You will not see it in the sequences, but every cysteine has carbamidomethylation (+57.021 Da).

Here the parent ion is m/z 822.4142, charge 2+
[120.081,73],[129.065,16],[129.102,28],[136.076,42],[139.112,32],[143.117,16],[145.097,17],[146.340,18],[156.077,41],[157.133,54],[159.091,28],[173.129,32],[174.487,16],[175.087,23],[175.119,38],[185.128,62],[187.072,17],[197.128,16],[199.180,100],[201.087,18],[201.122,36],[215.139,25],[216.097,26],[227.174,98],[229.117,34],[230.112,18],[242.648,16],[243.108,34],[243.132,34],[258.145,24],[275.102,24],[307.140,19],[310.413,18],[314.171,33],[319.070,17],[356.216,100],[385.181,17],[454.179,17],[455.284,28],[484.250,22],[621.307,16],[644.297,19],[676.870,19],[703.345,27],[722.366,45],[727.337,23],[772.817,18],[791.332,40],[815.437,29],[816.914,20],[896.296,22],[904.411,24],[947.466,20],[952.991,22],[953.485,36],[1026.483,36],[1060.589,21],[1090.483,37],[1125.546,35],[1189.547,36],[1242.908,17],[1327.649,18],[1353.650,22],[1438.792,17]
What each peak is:
mz,ion
356.216,b(3)
199.180,a(2)
227.174,b(2)
156.077,y(1)
791.332,y(7)
1090.483,y(10)
1026.483,y(10)-CH4SO
1189.547,y(11)
1125.546,y(11)-CH4SO
243.108,y(2)
314.171,internal-VVD
455.284,b(4)
904.411,y(8)
727.337,y(7)-CH4SO
1353.650,y(13)-CH4SO
644.297,y(6)
Sequence: IIEVVDAIM[+15.9949]TTAQSH
Certainty: firm, 99%
Elemental formula: C70H118N18O25S | Backbone bonds with an ion: 9 of 14 | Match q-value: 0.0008 | Source protein: ATP-dependent 6-phosphofructokinase, platelet type (PFKP, Q01813) | Protein positions: 194-208 | Order not shown by the fragments: D6-A7, T10-Q13

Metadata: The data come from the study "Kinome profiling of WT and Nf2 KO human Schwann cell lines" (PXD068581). Taxonomy: Homo sapiens. Cell lysates (1 mg protein) enriched on multiplexed kinase inhibitor beads (MIB), eluted, reduced, alkylated, trypsin digested, desalted; nanoLC C18 120-min gradient, Orbitrap data-dependent HCD MS/MS. The sample: strain: hTERT ipn02.3 2lambda Schwann cell line; material: cultured Schwann cells; genotype: NF2 knockout; clone: NF2 knockout clone 3; medium: DMEM with 10% fetal bovine serum; extract: multiplexed kinase inhibitor bead (MIB) enrichment. Proteins were digested with trypsin. The measurements used Q Exactive HF as the mass spectrometer and HCD for fragmentation.